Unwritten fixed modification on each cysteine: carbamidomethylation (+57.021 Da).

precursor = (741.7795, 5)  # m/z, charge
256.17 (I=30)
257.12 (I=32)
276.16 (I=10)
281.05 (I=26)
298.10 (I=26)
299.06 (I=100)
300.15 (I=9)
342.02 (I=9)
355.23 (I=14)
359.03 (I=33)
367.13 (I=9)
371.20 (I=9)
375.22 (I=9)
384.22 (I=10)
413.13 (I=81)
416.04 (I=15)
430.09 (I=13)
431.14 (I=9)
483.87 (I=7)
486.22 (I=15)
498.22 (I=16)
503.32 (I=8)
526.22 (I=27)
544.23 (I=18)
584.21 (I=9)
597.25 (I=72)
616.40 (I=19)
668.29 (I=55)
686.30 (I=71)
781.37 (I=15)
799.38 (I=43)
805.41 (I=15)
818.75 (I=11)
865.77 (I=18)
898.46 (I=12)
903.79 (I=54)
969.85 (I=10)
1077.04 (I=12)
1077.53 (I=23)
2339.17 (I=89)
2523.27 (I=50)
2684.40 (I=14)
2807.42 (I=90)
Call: EADDLAAIVVNAALSVAEKTDGGFRMDVDDIKVEK
P(correct): 90%
PTMs: none | Molecular formula: C159H262N42O57S | Theoretical neutral mass: 3703.8615 Da | Error: -0.1 ppm | Intensity explained: 69% | Cleavages seen: 13 of 34
Fragment annotation:
256.17 (I=30) "internal LAA"
257.12 (I=32) "internal NAA"
276.16 (I=10) "y2"
281.05 (I=26) "?"
298.10 (I=26) "b3-H2O"
299.06 (I=100) "?"
300.15 (I=9) "internal DLA"
342.02 (I=9) "?"
355.23 (I=14) "internal AAIV"
359.03 (I=33) "?"
367.13 (I=9) "?"
371.20 (I=9) "internal DLAA"
375.22 (I=9) "y3"
384.22 (I=10) "?"
413.13 (I=81) "b4-H2O"
416.04 (I=15) "?"
430.09 (I=13) "?"
431.14 (I=9) "b4"
483.87 (I=7) "?"
486.22 (I=15) "?"
498.22 (I=16) "?"
503.32 (I=8) "y4"
526.22 (I=27) "b5-H2O"
544.23 (I=18) "b5"
584.21 (I=9) "?"
597.25 (I=72) "b6-H2O"
616.40 (I=19) "y5"
668.29 (I=55) "b7-H2O"
686.30 (I=71) "b7"
781.37 (I=15) "b8-H2O"
799.38 (I=43) "b8"
805.41 (I=15) "?"
818.75 (I=11) "?"
865.77 (I=18) "?"
898.46 (I=12) "b9"
903.79 (I=54) "?"
969.85 (I=10) "?"
1077.04 (I=12) "y19²⁺"
1077.53 (I=23) "b22²⁺"
2339.17 (I=89) "y21"
2523.27 (I=50) "y23"
2684.40 (I=14) "?"
2807.42 (I=90) "y26"

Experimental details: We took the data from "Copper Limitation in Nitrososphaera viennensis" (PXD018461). The material is from Nitrososphaera viennensis EN76. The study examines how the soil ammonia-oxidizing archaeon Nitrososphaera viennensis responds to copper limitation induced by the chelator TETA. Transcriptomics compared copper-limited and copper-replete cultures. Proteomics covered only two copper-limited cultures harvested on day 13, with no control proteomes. Experimental condition: strain: EN76; material: cells; treatment: copper limitation (TETA chelator); time: 13 days; extract: TRIzol protein extract. Proteolytic enzyme: trypsin. Measured on Q Exactive Plus. Where isotope peaks gave a fragment's charge, it was converted to its singly charged m/z.